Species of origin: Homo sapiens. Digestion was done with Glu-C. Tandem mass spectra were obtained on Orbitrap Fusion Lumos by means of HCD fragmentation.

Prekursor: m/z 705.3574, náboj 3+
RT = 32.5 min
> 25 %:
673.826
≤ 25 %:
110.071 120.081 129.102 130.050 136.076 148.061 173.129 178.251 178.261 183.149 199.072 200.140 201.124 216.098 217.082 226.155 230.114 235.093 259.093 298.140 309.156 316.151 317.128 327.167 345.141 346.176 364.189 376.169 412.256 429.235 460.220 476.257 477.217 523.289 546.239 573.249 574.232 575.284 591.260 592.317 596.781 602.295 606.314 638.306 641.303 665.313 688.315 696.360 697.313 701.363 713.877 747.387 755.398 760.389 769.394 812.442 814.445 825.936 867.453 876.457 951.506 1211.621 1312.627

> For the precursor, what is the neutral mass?
2113.050 Da; that is (m/z − 1.00728) times 3.

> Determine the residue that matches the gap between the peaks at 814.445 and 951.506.
gap=137.061; residue=histidine (H); residue mass=137.059

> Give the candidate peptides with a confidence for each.
* TVYTHVLHPYPTQITQSE: secure

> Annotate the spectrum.
235.093 (y2) | 148.061 (y1) | 769.394 (b13²⁺) | 173.129 (a2) | 951.506 (b8) | 1211.621 (b10) | 760.389 (b13-H2O²⁺) | 696.360 (b12-H2O²⁺) | 867.453 (b15-H2O²⁺) | 201.124 (b2) | 825.936 (b14²⁺) | 701.363 (b6) | 345.141 (y3-H2O) | 136.076 (imm(Y)) | 814.445 (b7) | 217.082 (y2-H2O) | 327.167 (internal PTQ) | 606.314 (b10²⁺) | 110.071 (imm(H)) | 130.050 (y1-H2O) | 309.156 (internal PTQ-H2O) | 688.315 (y6-NH3) | 476.257 (b8²⁺) | 602.295 (b5) | 346.176 (b3-H2O) | 364.189 (b3) | 876.457 (b15²⁺)

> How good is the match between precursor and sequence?
The calculated value is m/z 705.3566, and the resulting error is +1.1 ppm.